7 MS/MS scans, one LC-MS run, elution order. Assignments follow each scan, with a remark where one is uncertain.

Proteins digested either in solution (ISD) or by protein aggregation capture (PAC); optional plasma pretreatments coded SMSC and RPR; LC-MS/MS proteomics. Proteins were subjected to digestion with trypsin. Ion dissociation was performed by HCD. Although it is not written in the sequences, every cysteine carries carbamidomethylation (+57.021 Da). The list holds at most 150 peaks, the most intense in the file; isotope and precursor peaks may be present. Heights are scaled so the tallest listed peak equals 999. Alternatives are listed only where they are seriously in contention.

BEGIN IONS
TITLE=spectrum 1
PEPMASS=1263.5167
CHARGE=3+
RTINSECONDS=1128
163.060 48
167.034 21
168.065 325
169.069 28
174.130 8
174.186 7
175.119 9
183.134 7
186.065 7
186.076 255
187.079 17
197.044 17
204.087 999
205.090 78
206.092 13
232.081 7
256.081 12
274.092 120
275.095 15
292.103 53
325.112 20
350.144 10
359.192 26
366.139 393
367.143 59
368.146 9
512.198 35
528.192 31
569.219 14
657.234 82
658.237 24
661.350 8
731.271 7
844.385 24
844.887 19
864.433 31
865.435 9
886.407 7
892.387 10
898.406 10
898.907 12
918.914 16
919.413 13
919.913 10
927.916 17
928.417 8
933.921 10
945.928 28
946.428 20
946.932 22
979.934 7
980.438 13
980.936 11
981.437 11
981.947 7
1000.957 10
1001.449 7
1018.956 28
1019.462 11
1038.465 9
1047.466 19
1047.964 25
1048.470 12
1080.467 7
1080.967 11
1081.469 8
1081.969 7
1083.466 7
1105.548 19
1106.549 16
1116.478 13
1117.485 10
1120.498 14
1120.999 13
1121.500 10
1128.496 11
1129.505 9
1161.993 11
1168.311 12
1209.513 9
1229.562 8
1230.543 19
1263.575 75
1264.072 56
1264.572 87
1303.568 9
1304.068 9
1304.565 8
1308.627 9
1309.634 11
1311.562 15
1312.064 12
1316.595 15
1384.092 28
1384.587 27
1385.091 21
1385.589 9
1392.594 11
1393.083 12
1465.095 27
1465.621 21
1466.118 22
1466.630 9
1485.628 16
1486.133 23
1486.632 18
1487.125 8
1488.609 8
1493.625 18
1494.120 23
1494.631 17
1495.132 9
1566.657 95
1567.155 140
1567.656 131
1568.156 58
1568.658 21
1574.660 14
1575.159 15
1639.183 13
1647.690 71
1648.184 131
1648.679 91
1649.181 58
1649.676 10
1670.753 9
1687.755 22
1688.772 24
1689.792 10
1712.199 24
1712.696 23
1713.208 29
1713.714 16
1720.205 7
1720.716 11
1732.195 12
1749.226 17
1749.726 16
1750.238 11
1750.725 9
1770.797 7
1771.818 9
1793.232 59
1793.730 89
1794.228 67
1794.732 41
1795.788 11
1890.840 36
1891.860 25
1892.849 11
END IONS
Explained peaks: 359.192 [y3+], 892.387 [y8+], 1116.478 [y10+], 1316.595 [y12+], 980.438 [b10-NH3+], 1311.562 [b13-H2O+], 168.065 [oxonium HexNAc-2H2O], 186.076 [oxonium HexNAc-H2O], 204.087 [oxonium HexNAc], 274.092 [oxonium NeuAc-H2O], 292.103 [oxonium NeuAc], 366.139 [oxonium HexHexNAc], 512.198 [oxonium HexHexNAcFuc], 528.192 [oxonium Hex2HexNAc], 657.234 [oxonium HexHexNAcNeuAc], 844.385 [Y0++], 945.928 [Y1++], 1018.956 [Y1+Fuc++], 1047.466 [Y2++], 1120.498 [Y2+Fuc++], 1128.496 [Y3++], 1687.755 [Y0+], 1890.840 [Y1+], 169.069 [oxonium HexNAc-2H2O 13C], 187.079 [oxonium HexNAc-H2O 13C], 205.090 [oxonium HexNAc 13C], 206.092 [oxonium HexNAc 13C2], 275.095 [oxonium NeuAc-H2O 13C], 367.143 [oxonium HexHexNAc 13C], 368.146 [oxonium HexHexNAc 13C2], 658.237 [oxonium HexHexNAcNeuAc 13C], 844.887 [Y0++ 13C], 946.428 [Y1++ 13C], 946.932 [Y1++ 13C2], 981.437 [b10-NH3+ 13C], 1019.462 [Y1+Fuc++ 13C], 1047.964 [Y2++ 13C], 1048.470 [Y2++ 13C2], 1117.485 [y10+ 13C], 1120.999 [Y2+Fuc++ 13C], 1121.500 [Y2+Fuc++ 13C2], 1688.772 [Y0+ 13C]
Peptide: NASVSISHNSCTAPDK and an N-glycan of composition HexNAc5Hex4Fuc1NeuAc1 (+2100.761 Da), position not fixed by the fragments
How sure: strong
Precursor neutral mass: 3787.528 Da

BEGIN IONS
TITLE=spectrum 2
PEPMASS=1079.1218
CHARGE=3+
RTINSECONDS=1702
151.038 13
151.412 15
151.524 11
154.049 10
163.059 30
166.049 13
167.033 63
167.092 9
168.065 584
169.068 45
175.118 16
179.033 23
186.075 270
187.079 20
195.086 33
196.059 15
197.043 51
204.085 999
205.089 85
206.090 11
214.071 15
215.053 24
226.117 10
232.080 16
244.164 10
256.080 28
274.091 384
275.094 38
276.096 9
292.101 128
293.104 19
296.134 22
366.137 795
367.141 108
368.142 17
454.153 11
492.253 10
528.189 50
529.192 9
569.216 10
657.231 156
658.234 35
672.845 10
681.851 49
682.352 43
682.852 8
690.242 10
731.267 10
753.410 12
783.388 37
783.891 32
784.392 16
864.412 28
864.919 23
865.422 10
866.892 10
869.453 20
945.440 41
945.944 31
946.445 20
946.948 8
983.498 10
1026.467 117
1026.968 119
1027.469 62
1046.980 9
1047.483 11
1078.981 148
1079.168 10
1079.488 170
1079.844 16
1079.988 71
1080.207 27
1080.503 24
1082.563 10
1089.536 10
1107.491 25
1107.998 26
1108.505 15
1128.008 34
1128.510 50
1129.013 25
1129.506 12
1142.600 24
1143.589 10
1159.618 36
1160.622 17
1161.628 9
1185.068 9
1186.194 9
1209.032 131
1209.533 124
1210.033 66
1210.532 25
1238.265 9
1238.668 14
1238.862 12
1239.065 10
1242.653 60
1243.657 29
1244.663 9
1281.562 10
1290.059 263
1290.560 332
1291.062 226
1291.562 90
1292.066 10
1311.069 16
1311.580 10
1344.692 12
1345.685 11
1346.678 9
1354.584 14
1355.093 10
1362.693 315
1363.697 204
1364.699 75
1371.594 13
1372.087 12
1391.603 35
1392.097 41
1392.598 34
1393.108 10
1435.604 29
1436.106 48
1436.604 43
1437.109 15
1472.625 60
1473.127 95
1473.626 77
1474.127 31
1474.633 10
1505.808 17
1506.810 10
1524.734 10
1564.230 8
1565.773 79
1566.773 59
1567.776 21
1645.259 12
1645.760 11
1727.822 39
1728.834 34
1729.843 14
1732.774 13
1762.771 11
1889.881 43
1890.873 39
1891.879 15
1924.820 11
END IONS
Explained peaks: 175.118 [y1+], 195.086 [b2+], 296.134 [b3+], 168.065 [oxonium HexNAc-2H2O], 186.075 [oxonium HexNAc-H2O], 204.085 [oxonium HexNAc], 274.091 [oxonium NeuAc-H2O], 292.101 [oxonium NeuAc], 366.137 [oxonium HexHexNAc], 528.189 [oxonium Hex2HexNAc], 657.231 [oxonium HexHexNAcNeuAc], 681.851 [Y1++], 783.388 [Y2++], 864.412 [Y3++], 945.440 [Y4++], 1026.467 [Y5++], 1159.618 [Y0+], 1362.693 [Y1+], 1565.773 [Y2+], 1727.822 [Y3+], 1889.881 [Y4+], 169.068 [oxonium HexNAc-2H2O 13C], 187.079 [oxonium HexNAc-H2O 13C], 205.089 [oxonium HexNAc 13C], 206.090 [oxonium HexNAc 13C2], 275.094 [oxonium NeuAc-H2O 13C], 276.096 [oxonium NeuAc-H2O 13C2], 293.104 [oxonium NeuAc 13C], 367.141 [oxonium HexHexNAc 13C], 368.142 [oxonium HexHexNAc 13C2], 529.192 [oxonium Hex2HexNAc 13C], 658.234 [oxonium HexHexNAcNeuAc 13C], 682.352 [Y1++ 13C], 682.852 [Y1++ 13C2], 783.891 [Y2++ 13C], 784.392 [Y2++ 13C2], 864.919 [Y3++ 13C], 865.422 [Y3++ 13C2], 945.944 [Y4++ 13C], 946.445 [Y4++ 13C2], 946.948 [Y4++ 13C3], 1026.968 [Y5++ 13C], 1027.469 [Y5++ 13C2], 1160.622 [Y0+ 13C], 1161.628 [Y0+ 13C2], 1363.697 [Y1+ 13C], 1364.699 [Y1+ 13C2], 1566.773 [Y2+ 13C], 1567.776 [Y2+ 13C2], 1728.834 [Y3+ 13C], 1729.843 [Y3+ 13C2], 1890.873 [Y4+ 13C], 1891.879 [Y4+ 13C2]
Peptide: GHTLTLN(HexNAc4Hex6NeuAc1)FTR
How sure: strong
Formula: C130H211N21O73 | Precursor neutral mass: 3234.344 Da

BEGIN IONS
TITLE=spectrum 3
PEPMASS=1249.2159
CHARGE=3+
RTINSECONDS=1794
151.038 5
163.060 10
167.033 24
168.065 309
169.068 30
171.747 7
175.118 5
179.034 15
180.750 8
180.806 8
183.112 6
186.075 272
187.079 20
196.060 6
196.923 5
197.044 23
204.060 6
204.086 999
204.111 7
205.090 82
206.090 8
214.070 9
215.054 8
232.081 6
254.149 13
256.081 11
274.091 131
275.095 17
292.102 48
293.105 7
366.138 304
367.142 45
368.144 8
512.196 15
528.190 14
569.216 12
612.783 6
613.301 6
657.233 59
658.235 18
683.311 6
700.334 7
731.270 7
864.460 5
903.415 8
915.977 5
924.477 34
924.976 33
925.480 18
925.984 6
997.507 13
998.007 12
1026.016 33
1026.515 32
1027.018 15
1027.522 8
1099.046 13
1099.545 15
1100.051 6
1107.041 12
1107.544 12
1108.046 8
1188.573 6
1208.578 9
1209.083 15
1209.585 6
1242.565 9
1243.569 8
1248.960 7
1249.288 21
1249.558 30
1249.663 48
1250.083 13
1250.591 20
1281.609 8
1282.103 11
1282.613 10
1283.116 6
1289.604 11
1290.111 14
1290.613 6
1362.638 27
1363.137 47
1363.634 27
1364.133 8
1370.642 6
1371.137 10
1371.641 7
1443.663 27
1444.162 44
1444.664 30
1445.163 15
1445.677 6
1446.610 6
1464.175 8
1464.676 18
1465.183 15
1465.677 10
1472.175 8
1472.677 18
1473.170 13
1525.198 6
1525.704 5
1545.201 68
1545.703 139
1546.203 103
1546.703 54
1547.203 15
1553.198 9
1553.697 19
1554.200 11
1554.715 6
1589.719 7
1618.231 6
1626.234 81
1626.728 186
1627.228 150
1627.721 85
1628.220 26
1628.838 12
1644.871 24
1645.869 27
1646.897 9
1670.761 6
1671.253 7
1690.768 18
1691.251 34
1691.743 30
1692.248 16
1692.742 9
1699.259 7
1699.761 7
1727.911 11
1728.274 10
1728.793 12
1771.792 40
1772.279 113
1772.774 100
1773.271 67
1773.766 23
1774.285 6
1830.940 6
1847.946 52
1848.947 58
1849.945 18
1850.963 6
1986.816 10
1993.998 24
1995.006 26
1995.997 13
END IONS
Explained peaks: none
Peptide: none found
Precursor neutral mass: 3744.626 Da

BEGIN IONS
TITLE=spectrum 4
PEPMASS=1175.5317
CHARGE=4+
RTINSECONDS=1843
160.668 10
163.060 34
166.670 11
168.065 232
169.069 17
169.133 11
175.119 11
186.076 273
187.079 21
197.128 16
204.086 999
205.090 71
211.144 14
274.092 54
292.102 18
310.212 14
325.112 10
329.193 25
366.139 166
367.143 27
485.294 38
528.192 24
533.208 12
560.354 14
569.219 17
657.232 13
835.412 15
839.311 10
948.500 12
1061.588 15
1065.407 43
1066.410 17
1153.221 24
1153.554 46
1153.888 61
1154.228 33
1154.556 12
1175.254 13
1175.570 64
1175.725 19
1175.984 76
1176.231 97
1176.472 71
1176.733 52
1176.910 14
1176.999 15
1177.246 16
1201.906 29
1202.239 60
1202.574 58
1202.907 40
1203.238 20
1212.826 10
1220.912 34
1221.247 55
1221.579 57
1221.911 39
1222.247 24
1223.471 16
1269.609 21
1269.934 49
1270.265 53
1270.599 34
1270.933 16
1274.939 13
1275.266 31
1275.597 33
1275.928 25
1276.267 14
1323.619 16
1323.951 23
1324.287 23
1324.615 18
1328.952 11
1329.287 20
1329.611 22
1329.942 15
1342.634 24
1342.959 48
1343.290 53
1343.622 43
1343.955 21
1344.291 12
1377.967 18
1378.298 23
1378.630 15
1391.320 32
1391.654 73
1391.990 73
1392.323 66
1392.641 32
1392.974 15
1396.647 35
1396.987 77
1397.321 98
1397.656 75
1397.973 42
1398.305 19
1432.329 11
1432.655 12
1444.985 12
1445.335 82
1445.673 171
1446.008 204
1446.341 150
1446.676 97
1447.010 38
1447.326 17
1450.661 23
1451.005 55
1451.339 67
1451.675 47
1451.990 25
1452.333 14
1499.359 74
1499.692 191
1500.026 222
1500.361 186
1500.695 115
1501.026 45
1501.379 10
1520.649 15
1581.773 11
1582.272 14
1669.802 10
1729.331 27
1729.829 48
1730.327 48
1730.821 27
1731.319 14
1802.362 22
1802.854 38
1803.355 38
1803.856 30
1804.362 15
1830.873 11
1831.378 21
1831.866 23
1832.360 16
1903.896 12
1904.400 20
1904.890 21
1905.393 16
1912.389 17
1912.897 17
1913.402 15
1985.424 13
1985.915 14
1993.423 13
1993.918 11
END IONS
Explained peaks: 175.119 [y1+], 329.193 [y3+], 485.294 [y4+], 197.128 [b2+], 310.212 [b3+], 560.354 [b5+], 835.412 [b7+], 948.500 [b8+], 1061.588 [b9+], 169.133 [a2+], 168.065 [oxonium HexNAc-2H2O], 186.076 [oxonium HexNAc-H2O], 204.086 [oxonium HexNAc], 366.139 [oxonium HexHexNAc], 528.192 [oxonium Hex2HexNAc], 1153.221 [Y2+++], 1201.906 [Y2+Fuc+++], 1729.331 [Y2++], 1802.362 [Y2+Fuc++], 211.144 [int PL], 169.069 [oxonium HexNAc-2H2O 13C], 187.079 [oxonium HexNAc-H2O 13C], 205.090 [oxonium HexNAc 13C], 367.143 [oxonium HexHexNAc 13C], 1153.554 [Y2+++ 13C], 1153.888 [Y2+++ 13C2], 1154.228 [Y2+++ 13C3], 1202.239 [Y2+Fuc+++ 13C], 1202.574 [Y2+Fuc+++ 13C2], 1202.907 [Y2+Fuc+++ 13C3], 1729.829 [Y2++ 13C], 1730.327 [Y2++ 13C2], 1730.821 [Y2++ 13C3], 1802.854 [Y2+Fuc++ 13C], 1803.355 [Y2+Fuc++ 13C2], 1803.856 [Y2+Fuc++ 13C3]
Peptide: VPLLHCDLINPGAQNISNCTYADRPGR with an N-glycan of about 1648 Da, composition not settled
How sure: strong
Precursor neutral mass: 4698.098 Da

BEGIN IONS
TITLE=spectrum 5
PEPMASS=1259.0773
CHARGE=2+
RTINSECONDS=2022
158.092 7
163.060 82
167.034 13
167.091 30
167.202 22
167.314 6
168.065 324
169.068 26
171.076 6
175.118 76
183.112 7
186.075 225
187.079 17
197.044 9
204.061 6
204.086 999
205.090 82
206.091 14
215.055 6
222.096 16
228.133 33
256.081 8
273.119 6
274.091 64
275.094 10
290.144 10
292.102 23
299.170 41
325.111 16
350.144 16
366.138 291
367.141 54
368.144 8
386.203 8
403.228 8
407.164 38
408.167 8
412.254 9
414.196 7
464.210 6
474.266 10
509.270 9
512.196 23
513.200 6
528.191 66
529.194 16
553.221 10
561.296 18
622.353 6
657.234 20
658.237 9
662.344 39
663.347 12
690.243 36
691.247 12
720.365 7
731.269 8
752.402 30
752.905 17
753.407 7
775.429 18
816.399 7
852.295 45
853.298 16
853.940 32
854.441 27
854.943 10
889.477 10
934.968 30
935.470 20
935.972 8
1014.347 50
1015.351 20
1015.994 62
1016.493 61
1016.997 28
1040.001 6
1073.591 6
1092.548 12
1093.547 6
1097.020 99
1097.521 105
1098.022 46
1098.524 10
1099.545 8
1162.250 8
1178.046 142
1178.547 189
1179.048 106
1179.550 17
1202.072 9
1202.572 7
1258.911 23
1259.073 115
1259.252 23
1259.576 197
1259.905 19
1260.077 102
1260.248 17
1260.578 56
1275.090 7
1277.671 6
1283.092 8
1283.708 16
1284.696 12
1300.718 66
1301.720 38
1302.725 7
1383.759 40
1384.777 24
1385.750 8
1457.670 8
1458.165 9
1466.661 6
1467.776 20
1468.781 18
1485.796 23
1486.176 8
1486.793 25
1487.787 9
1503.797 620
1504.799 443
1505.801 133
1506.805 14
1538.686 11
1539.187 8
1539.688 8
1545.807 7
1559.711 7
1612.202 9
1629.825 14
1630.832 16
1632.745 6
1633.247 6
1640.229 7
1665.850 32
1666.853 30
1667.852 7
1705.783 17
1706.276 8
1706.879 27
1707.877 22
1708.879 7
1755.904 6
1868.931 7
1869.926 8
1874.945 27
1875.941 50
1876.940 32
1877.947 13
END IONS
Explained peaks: 175.118 [y1+], 474.266 [y4+], 561.296 [y5+], 662.344 [y6+], 775.429 [y7+], 889.477 [y8+], 228.133 [b2+], 299.170 [b3+], 168.065 [oxonium HexNAc-2H2O], 186.075 [oxonium HexNAc-H2O], 204.086 [oxonium HexNAc], 366.138 [oxonium HexHexNAc], 528.191 [oxonium Hex2HexNAc], 752.402 [Y1++], 853.940 [Y2++], 934.968 [Y3++], 1015.994 [Y4++], 1097.020 [Y5++], 1300.718 [Y0+], 1503.797 [Y1+], 1706.879 [Y2+], 1259.073 [p++], 412.254 [int AINI], 169.068 [oxonium HexNAc-2H2O 13C], 187.079 [oxonium HexNAc-H2O 13C], 205.090 [oxonium HexNAc 13C], 206.091 [oxonium HexNAc 13C2], 367.141 [oxonium HexHexNAc 13C], 368.144 [oxonium HexHexNAc 13C2], 529.194 [oxonium Hex2HexNAc 13C], 663.347 [y6+ 13C], 752.905 [Y1++ 13C], 753.407 [Y1++ 13C2], 854.441 [Y2++ 13C], 854.943 [Y2++ 13C2], 935.470 [Y3++ 13C], 935.972 [Y3++ 13C2], 1016.493 [Y4++ 13C], 1016.997 [Y4++ 13C2], 1097.521 [Y5++ 13C], 1098.022 [Y5++ 13C2], 1098.524 [Y5++ 13C3], 1259.576 [p++ 13C], 1260.077 [p++ 13C2], 1260.578 [p++ 13C3], 1301.720 [Y0+ 13C], 1302.725 [Y0+ 13C2], 1504.799 [Y1+ 13C], 1505.801 [Y1+ 13C2], 1506.805 [Y1+ 13C3], 1707.877 [Y2+ 13C], 1708.879 [Y2+ 13C2]
Peptide: LNAINITSALDR, glycosylated (about 1216 Da of glycan, composition uncertain)
How sure: strong
Precursor neutral mass: 2516.140 Da

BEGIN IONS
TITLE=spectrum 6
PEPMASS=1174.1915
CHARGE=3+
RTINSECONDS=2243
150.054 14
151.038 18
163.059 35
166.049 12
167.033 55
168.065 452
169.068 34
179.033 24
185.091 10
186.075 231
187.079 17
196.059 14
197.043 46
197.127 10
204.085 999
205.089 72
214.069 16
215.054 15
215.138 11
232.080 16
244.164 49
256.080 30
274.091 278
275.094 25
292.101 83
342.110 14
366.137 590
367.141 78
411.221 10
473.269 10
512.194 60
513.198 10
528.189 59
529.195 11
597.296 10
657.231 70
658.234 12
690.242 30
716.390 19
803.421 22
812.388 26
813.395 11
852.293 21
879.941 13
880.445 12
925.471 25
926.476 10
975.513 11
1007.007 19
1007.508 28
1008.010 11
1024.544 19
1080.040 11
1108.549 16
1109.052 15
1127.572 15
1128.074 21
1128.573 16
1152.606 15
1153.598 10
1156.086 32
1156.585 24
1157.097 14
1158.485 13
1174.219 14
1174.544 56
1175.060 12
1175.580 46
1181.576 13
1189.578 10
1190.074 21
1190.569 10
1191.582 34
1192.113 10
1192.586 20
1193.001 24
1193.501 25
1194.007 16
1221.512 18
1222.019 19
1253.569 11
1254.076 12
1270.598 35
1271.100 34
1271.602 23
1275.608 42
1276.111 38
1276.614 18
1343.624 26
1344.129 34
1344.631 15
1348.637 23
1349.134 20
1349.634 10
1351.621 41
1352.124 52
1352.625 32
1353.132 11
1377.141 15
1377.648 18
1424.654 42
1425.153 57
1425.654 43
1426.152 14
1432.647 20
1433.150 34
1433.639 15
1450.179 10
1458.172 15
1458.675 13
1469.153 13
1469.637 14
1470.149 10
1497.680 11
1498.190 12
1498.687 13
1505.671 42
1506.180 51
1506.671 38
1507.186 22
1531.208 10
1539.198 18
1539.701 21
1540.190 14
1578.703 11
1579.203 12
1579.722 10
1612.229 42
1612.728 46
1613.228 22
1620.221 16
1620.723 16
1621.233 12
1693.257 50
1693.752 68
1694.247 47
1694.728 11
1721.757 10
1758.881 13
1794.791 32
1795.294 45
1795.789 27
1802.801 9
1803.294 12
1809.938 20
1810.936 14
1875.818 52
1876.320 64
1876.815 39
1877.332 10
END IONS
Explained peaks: 411.221 [y3+], 597.296 [y4+], 812.388 [y6+], 925.471 [y7+], 1024.544 [y8+], 1152.606 [y9+], 1007.508 [y8-NH3+], 168.065 [oxonium HexNAc-2H2O], 186.075 [oxonium HexNAc-H2O], 204.085 [oxonium HexNAc], 274.091 [oxonium NeuAc-H2O], 292.101 [oxonium NeuAc], 366.137 [oxonium HexHexNAc], 528.189 [oxonium Hex2HexNAc], 657.231 [oxonium HexHexNAcNeuAc], 1007.007 [Y1++], 1108.549 [Y2++], 1189.578 [Y3++], 1270.598 [Y4++], 1351.621 [Y5++], 1809.938 [Y0+], 197.127 [int TL-H2O], 215.138 [int TL], 169.068 [oxonium HexNAc-2H2O 13C], 187.079 [oxonium HexNAc-H2O 13C], 205.089 [oxonium HexNAc 13C], 275.094 [oxonium NeuAc-H2O 13C], 367.141 [oxonium HexHexNAc 13C], 529.195 [oxonium Hex2HexNAc 13C], 658.234 [oxonium HexHexNAcNeuAc 13C], 813.395 [y6+ 13C], 926.476 [y7+ 13C], 1109.052 [Y2++ 13C], 1190.074 [Y3++ 13C], 1190.569 [Y3++ 13C2], 1271.100 [Y4++ 13C], 1271.602 [Y4++ 13C2], 1352.124 [Y5++ 13C], 1352.625 [Y5++ 13C2], 1353.132 [Y5++ 13C3], 1810.936 [Y0+ 13C]
Peptide: LNDTTLQVLNTWYTK plus an N-glycan near 1711 Da; its composition is open
How sure: strong
Precursor neutral mass: 3519.553 Da

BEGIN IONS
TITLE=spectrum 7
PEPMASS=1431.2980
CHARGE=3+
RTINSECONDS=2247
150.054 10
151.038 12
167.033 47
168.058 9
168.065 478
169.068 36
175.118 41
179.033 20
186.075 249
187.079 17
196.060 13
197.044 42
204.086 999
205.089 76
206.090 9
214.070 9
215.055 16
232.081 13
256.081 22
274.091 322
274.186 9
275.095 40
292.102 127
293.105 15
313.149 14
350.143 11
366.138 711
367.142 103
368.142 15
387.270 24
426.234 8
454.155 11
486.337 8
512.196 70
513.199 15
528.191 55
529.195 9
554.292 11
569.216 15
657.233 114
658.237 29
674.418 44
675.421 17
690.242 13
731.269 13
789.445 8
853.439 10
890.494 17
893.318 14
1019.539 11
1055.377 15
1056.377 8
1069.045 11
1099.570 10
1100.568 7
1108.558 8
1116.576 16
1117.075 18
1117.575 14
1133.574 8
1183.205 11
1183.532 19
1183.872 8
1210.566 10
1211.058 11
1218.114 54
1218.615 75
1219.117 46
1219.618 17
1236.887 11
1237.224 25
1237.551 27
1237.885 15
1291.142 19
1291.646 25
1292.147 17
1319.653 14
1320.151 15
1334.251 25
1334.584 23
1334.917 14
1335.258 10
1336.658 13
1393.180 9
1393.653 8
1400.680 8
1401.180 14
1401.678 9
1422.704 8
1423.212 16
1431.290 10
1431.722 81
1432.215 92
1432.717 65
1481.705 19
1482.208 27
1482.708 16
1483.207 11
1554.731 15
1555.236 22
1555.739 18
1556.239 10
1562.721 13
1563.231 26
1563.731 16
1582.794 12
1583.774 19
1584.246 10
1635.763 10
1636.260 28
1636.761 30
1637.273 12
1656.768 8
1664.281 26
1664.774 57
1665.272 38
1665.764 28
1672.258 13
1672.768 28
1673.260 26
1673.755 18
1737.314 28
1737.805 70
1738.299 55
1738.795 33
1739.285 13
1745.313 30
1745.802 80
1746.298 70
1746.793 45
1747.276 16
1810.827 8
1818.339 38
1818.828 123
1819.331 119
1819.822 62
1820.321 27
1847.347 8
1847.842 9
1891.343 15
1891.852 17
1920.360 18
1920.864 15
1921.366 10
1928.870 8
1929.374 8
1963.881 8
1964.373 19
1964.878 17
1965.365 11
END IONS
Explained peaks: 175.118 [y1+], 387.270 [y3+], 674.418 [y6+], 890.494 [y8+], 1019.539 [y9+], 853.439 [b8+], 1099.570 [b10+], 168.065 [oxonium HexNAc-2H2O], 186.075 [oxonium HexNAc-H2O], 204.086 [oxonium HexNAc], 274.091 [oxonium NeuAc-H2O], 292.102 [oxonium NeuAc], 366.138 [oxonium HexHexNAc], 512.196 [oxonium HexHexNAcFuc], 528.191 [oxonium Hex2HexNAc], 657.233 [oxonium HexHexNAcNeuAc], 1116.576 [Y0++], 1218.114 [Y1++], 1291.142 [Y1+Fuc++], 1319.653 [Y2++], 1481.705 [Y4++], 1562.721 [Y5++], 1431.290 [p+++], 313.149 [int PTN], 426.234 [int PTNL], 554.292 [int PTNLQ], 169.068 [oxonium HexNAc-2H2O 13C], 187.079 [oxonium HexNAc-H2O 13C], 205.089 [oxonium HexNAc 13C], 206.090 [oxonium HexNAc 13C2], 275.095 [oxonium NeuAc-H2O 13C], 293.105 [oxonium NeuAc 13C], 367.142 [oxonium HexHexNAc 13C], 368.142 [oxonium HexHexNAc 13C2], 513.199 [oxonium HexHexNAcFuc 13C], 529.195 [oxonium Hex2HexNAc 13C], 658.237 [oxonium HexHexNAcNeuAc 13C], 675.421 [y6+ 13C], 1100.568 [b10+ 13C], 1117.075 [Y0++ 13C], 1117.575 [Y0++ 13C2], 1218.615 [Y1++ 13C], 1219.117 [Y1++ 13C2], 1219.618 [Y1++ 13C3], 1291.646 [Y1+Fuc++ 13C], 1292.147 [Y1+Fuc++ 13C2], 1320.151 [Y2++ 13C], 1482.208 [Y4++ 13C], 1482.708 [Y4++ 13C2], 1483.207 [Y4++ 13C3], 1563.231 [Y5++ 13C], 1563.731 [Y5++ 13C2]
Peptide: LDAPTNLQFVN(HexNAc4Hex5Fuc1NeuAc1)ETDSTVLVR
How sure: strong
Formula: C176H287N31O91 | Precursor neutral mass: 4290.872 Da